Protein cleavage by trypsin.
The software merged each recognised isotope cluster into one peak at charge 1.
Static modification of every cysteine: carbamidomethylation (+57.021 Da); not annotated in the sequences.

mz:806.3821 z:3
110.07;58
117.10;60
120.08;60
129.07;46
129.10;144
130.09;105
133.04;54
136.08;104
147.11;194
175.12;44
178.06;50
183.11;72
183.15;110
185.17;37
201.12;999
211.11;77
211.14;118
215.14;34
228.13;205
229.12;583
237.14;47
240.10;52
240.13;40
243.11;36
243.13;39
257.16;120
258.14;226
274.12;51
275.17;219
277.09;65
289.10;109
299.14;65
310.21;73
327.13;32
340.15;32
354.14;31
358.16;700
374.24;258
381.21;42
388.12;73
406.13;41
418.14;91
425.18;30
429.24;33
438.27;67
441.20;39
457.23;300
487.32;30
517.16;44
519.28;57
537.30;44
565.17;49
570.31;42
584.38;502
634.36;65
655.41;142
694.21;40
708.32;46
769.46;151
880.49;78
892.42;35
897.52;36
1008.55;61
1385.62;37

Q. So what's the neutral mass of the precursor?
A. M = (m/z − 1.00728) × 3 = 2416.124 Da.

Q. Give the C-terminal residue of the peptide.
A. K, that is, lysine.

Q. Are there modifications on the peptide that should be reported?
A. Yes. On the peptide: oxidation on M9.

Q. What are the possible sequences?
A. {"DIEVICQEM(+15.99)EEQQNAPIVQK": "high, 99%"}

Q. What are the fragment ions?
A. 129.10 y(1)-H2O; 130.09 y(1)-NH3; 133.04 imm C(cam); 147.11 y(1); 183.15 internal-PI-CO; 201.12 a(2); 211.11 b(2)-H2O; 211.14 internal-PI; 215.14 internal-IE-CO; 228.13 internal-VQ; 229.12 b(2); 243.11 internal-QN; 243.13 internal-IE; 257.16 y(2)-H2O; 258.14 y(2)-NH3; 274.12 internal-IC; 275.17 y(2); 277.09 internal-EM(+15.99); 289.10 internal-CQ; 310.21 internal-PIV; 340.15 b(3)-H2O; 358.16 b(3); 374.24 y(3); 388.12 internal-EM(+15.99)E-H2O; 406.13 internal-EM(+15.99)E; 418.14 internal-CQE; 429.24 a(4); 438.27 internal-PIVQ; 457.23 b(4); 487.32 y(4); 565.17 internal-CQEM(+15.99); 570.31 b(5); 584.38 y(5); 655.41 y(6); 769.46 y(7); 880.49 y(8)-NH3; 897.52 y(8); 1008.55 y(9)-NH3

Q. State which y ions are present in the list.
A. y1, y2, y3, y4, y5, y6, y7 and y8.

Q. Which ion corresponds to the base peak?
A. m/z 201.12 corresponds to a(2), i.e. the first 2 residues (DI), charge 1+, minus CO.

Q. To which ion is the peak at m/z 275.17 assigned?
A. The peak at m/z 275.17 belongs to y(2), i.e. the last 2 residues (QK), charge 1+.

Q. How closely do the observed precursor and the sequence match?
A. theoretical_mz=806.3823; error=-0.2 ppm.